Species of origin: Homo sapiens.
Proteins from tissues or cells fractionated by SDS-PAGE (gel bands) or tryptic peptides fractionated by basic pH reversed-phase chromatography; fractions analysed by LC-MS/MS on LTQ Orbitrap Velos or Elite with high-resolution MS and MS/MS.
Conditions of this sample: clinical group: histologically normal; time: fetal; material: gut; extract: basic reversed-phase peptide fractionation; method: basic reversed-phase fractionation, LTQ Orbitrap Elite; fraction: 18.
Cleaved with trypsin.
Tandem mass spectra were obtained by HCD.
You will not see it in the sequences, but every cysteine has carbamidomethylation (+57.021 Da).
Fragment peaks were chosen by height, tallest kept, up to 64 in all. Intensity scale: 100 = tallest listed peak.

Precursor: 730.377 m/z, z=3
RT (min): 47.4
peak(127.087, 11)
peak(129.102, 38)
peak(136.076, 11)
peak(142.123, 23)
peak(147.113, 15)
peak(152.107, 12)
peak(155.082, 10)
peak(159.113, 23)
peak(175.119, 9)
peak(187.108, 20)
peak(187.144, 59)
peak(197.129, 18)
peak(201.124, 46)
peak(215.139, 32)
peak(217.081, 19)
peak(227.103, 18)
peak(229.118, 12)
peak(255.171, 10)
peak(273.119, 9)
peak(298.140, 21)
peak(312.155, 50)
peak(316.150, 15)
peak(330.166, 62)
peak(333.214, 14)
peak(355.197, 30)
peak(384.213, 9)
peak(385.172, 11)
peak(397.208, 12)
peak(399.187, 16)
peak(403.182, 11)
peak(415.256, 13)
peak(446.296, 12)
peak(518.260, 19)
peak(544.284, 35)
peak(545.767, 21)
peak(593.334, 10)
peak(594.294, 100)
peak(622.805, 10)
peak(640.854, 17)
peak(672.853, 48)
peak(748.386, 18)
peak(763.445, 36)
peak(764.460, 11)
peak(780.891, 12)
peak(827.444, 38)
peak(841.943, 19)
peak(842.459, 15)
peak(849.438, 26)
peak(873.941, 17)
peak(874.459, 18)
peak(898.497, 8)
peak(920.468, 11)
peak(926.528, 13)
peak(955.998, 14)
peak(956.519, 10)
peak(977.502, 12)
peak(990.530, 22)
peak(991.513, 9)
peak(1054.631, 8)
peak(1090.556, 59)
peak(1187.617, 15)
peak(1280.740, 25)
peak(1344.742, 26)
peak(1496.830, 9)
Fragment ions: 147.113 [y1 +K], 333.214 [y3 +SV], 446.296 [y4 +L], 593.334 [y5 +M(ox)], 827.444 [y7 +PH], 672.853 [y11^2], 780.891 [y13^2 +TD], 873.941 [y15^2 +SV], 215.139 [b2 +LT], 330.166 [b3 +D], 129.102 [y1-H2O], 763.445 [y7-CH4SO], 640.854 [y11-CH4SO^2], 841.943 [y15-CH4SO^2], 197.129 [b2-H2O], 312.155 [b3-H2O], 187.144 [a2], 298.140 [internal DIS-H2O], 316.150 [internal DIS], 355.197 [internal PEK], 403.182 [internal SVTD], 518.260 [internal PEKY], 136.076 [imm Y]
Sequences that fit:
1) LTDISVTDPEKYPHM(ox)LSVK, secure, 99%
Theoretical neutral mass: 2188.1086 Da
Intensity explained: 44%
Backbone bonds with an ion: 10 of 18
Protein match: U6 snRNA-associated Sm-like protein LSm2 (LSM2, Q9Y333)
Taxon: Homo sapiens
Order taken from the database: L1-T2, S5-V6, T7-D8, P9-Y12, P13-H14, S17-V18